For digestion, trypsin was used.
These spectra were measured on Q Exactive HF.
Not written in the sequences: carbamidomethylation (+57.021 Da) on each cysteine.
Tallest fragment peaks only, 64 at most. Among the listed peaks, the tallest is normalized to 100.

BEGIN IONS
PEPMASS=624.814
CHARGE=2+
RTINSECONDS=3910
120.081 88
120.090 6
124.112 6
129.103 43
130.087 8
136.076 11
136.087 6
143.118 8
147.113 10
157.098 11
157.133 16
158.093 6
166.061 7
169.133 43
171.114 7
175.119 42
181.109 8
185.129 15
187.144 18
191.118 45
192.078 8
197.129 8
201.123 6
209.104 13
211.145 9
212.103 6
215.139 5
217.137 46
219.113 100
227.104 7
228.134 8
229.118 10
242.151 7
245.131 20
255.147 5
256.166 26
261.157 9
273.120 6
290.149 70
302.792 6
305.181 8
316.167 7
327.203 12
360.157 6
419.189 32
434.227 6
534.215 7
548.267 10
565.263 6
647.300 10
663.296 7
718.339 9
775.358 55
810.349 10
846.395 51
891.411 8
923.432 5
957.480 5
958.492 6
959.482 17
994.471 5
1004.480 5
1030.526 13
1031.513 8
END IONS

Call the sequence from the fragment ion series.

For precursor m/z 624.814 and charge 2+: neutral mass 1247.613 Da.

From a start of water plus a proton (19.018), the y ions read from the C-terminal end:
y1 175.119: +156.101 = R
y3 419.189: +244.070 = possibly D + E, or M(+15.99) + P
y4 534.215: +115.026 = D
y5 647.300: +113.085 = L/I
y6 718.339: +71.039 = A
y7 775.358: +57.019 = G
y8 846.395: +71.037 = A
y10 1030.526: +184.131 = possibly A + L/I
What remains between the final y ion and the whole peptide (MH+)? 218.09 = possibly A + F

Beginning at a proton (1.007), read the b ions from the N-terminus:
b2 219.113: +218.106 = possibly A + F
b3 290.149: +71.036 = A
b? 959.482: +669.333 = a gap that this step does not resolve
Beyond the last b ion, up to the whole peptide (MH+, less water): 271.13 = possibly D + R

The complement of y 846.395 lies 113.08 from b 290.149: L/I
The complement of y 419.189 lies 129.04 from b 959.482: E
The complement of y 175.119 lies 115.03 from b 959.482: D

Reading, N- to C-terminus: [218.106 Da]ALAGALDEDR (unresolved stretches are given as masses). L is written for L/I.

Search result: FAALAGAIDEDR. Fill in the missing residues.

FA accounts for the 218.106 gap (calc. 218.106).
The peptide's calculated mass is 1247.615 Da.

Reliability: 99%
What each peak is: 120.081: imm F; 157.133: int(AL-CO); 158.093: y1-NH3; 175.119: y1; 185.129: int(AL); 191.118: a2; 201.123: int(ID-CO); 219.113: b2; 229.118: int(ID); 242.151: int(LAG); 273.120: y2-NH3; 290.149: b3; 419.189: y3; 534.215: y4; 647.300: y5; 718.339: y6; 775.358: y7; 846.395: y8; 959.482: b10; 1030.526: y10
Likely co-fragmented peptide: GVVAINMMEGTK (2+), giving 147.113: y1; 157.098: b2; 256.166: b3; 305.181: y3; 327.203: b4; 434.227: y4; 565.263: y5; 810.349: y7; 923.432: y8; 994.471: y9